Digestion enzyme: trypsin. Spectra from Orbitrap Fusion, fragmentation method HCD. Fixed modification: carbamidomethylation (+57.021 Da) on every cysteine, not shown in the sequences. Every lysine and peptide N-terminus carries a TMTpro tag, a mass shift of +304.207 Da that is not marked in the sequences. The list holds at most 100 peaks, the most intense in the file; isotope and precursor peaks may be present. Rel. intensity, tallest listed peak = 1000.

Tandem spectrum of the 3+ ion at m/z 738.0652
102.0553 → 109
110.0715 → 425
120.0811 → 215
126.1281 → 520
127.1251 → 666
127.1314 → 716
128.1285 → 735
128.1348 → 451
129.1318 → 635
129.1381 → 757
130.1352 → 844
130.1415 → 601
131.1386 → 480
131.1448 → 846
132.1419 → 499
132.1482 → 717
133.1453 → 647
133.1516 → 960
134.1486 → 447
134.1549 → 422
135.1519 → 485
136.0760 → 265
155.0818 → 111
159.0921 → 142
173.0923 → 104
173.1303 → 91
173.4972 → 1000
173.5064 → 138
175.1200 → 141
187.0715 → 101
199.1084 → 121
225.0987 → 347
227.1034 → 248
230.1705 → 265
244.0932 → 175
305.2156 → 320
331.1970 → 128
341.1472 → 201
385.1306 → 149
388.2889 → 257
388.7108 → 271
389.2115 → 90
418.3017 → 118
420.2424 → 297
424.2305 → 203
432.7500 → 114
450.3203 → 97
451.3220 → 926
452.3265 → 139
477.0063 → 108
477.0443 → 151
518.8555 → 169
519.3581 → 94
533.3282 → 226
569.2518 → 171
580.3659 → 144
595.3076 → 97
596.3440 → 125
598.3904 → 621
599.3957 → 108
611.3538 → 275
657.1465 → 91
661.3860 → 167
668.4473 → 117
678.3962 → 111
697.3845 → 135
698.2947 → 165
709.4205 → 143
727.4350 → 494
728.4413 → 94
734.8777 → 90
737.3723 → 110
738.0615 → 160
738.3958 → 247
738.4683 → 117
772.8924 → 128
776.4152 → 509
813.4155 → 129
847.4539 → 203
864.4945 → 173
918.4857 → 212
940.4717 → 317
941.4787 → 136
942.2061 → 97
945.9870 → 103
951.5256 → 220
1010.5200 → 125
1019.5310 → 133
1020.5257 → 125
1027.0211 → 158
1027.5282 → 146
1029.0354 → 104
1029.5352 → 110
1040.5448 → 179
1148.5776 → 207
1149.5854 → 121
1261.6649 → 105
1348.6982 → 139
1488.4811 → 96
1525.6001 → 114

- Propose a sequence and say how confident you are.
  - DLQDAATELSHEFK	very strong

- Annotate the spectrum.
  451.3220 (y1 +K), 598.3904 (y2 +F), 727.4350 (y3 +E), 864.4945 (y4 +H), 432.7500 (y4²⁺), 951.5256 (y5 +S), 420.2424 (b1 +D), 533.3282 (b2 +L), 661.3860 (b3 +Q), 776.4152 (b4 +D), 847.4539 (b5 +A), 918.4857 (b6 +A), 1019.5310 (b7 +T), 1148.5776 (b8 +E), 1261.6649 (b9 +L), 1348.6982 (b10 +S), 709.4205 (y3-H2O), 738.0615 (precursor³⁺), 102.0553 (Imm-E), 110.0715 (Imm-H), 120.0811 (Imm-F), 305.2156 (cleaved tag), 126.1281 (reporter ion), 127.1251 (reporter ion), 127.1314 (reporter ion), 128.1285 (reporter ion), 128.1348 (reporter ion), 129.1318 (reporter ion), 129.1381 (reporter ion), 130.1352 (reporter ion), 130.1415 (reporter ion), 131.1386 (reporter ion), 131.1448 (reporter ion), 132.1419 (reporter ion), 132.1482 (reporter ion), 133.1453 (reporter ion), 133.1516 (reporter ion), 134.1486 (reporter ion), 134.1549 (reporter ion), 135.1519 (reporter ion), 452.3265 (y1 13C), 599.3957 (y2 13C), 728.4413 (y3 13C), 738.3958 (precursor³⁺ 13C), 1020.5257 (b7 13C), 1149.5854 (b8 13C)